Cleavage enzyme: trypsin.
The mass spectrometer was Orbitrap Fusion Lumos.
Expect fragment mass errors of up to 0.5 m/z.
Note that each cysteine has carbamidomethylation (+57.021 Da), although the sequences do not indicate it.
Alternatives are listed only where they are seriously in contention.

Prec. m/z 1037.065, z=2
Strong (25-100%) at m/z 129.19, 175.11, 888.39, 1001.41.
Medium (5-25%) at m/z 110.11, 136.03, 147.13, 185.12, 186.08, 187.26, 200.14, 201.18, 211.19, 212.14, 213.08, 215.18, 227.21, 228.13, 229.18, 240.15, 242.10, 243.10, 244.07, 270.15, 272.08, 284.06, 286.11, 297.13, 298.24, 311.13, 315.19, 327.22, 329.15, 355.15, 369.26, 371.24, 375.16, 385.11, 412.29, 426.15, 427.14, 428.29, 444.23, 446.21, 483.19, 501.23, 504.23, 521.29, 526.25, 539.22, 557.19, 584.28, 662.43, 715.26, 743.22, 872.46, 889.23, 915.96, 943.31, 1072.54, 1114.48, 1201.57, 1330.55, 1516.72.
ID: LEKGESVESLIPEAFAVVR
P(correct): 50%
Alternative assignments: IEKGESVESLIPEAFAVVR - 50%
Precursor neutral mass: 2072.115 Da
Fragment annotation for the first candidate: 175.11 = y1+, 444.23 = y4+, 662.43 = y6+, 888.39 = y8+, 1001.41 = y9+, 501.23 = y9++, 1114.48 = y10+, 1201.57 = y11+, 1330.55 = y12+, 1516.72 = y14+, 915.96 = y17++, 243.10 = b2+, 371.24 = b3+, 428.29 = b4+, 557.19 = b5+, 743.22 = b7+, 872.46 = b8+, 1072.54 = b10+, 355.15 = y3-H2O+, 426.15 = y4-H2O+, 427.14 = y4-NH3+, 539.22 = b5-H2O+, 215.18 = a2+, 715.26 = a7+ or y13++, 889.23 = y8+ M+1